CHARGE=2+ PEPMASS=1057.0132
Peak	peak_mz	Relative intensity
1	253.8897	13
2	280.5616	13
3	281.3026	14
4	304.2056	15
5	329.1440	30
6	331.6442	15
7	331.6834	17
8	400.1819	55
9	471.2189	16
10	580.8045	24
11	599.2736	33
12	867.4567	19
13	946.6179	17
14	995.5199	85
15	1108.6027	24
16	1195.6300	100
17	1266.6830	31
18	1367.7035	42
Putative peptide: [Carbamidomethyl]-VGDAAQM[Oxidation]TASLGASYEVLTR
Estimated confidence: more likely than not
Not ruled out: VGD[Carbamidomethyl]AAQM[Oxidation]TASLGASYEVLTR (less likely)
Fragment ions, assuming the first:
  867.4567 y_7+
  995.5199 y_9+
  1108.6027 y_10+
  1195.6300 y_11+
  1266.6830 y_12+
  1367.7035 y_13+
  329.1440 b_3+
  400.1819 b_4+
  471.2189 b_5+
  599.2736 b_6+

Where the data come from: Origin (species): Flavobacterium johnsoniae. Experimental condition: strain: CJ1827 (streptomycin-resistant derivative of ATCC 17061); material: cell lysate; medium: Casitone Yeast Extract (CYE); extract: anti-GFP co-immunoprecipitation after DSSO cross-linking. The digest was prepared with trypsin. Spectra from Q Exactive Plus. Charge deconvolution was applied to those fragments whose charge was readable.